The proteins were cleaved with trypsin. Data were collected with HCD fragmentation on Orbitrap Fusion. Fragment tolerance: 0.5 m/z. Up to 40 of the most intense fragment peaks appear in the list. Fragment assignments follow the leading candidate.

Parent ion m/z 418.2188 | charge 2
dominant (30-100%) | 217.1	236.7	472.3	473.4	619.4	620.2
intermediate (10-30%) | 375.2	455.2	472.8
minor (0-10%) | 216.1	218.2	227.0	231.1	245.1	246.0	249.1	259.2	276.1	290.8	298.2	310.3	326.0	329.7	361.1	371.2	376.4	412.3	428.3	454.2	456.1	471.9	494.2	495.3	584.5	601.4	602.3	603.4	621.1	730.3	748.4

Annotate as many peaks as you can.
276.1 = y2; 375.2 = y3; 472.3 = y4; 236.7 = y4^2; 619.4 = y5; 310.3 = y5^2; 748.4 = y6; 217.1 = b2; 259.2 = y2-NH3; 454.2 = y4-H2O; 455.2 = y4-NH3; 601.4 = y5-H2O; 602.3 = y5-NH3; 730.3 = y6-H2O; 603.4 = y5-NH3 13C; 620.2 = y5 13C

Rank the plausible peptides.
SEFPVTR
Posterior probability: 99%

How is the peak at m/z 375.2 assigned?
The identity of the m/z 375.2 peak is y3: the last 3 residues (VTR), charge 1+.

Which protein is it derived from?
Glycine-rich protein (At1g66820, Q9C9N4), residues 19 to 25.